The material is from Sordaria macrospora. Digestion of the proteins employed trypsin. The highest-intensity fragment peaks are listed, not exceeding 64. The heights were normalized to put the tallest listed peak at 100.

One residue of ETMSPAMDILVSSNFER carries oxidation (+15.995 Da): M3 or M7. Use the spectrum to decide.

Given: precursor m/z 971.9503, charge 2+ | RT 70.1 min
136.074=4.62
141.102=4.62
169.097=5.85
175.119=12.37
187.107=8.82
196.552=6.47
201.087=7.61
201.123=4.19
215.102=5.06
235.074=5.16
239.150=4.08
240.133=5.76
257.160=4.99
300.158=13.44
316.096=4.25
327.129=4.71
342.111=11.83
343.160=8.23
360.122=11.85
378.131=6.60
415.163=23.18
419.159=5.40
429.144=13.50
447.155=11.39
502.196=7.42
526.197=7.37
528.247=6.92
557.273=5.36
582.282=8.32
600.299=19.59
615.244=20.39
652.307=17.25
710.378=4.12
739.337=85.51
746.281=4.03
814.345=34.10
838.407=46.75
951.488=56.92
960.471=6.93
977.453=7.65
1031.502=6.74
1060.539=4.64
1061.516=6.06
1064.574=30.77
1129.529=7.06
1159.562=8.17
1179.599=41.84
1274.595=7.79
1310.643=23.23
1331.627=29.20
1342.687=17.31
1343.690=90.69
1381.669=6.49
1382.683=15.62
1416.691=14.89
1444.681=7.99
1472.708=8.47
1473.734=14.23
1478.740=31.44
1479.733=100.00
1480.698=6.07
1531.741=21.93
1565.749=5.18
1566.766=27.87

Checked against b3 at 378.131, y11 at 1310.643 and y13 at 1478.740: M3 fits, no fit for M7. The position is M3, as in ETM[Oxidation]SPAMDILVSSNFER.

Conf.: near certain, 99%
Annotation:
y1: 175.119
b3-H2O: 360.122
b3: 378.131
internal PAMD: 415.163
b4-H2O: 447.155
internal PAMDI: 528.247
b6-H2O: 615.244
y5: 652.307
y6: 739.337
b7-H2O: 746.281
y7: 838.407
y8: 951.488
y9: 1064.574
y10: 1179.599
y11: 1310.643
y12: 1381.669
y13: 1478.740
y14: 1565.749
Likely interfering peptide: AEVISLGDQASYYLSTAR (2+), giving b2 201.087, b3 300.158, y11 1274.595, y12 1331.627, y14 1531.741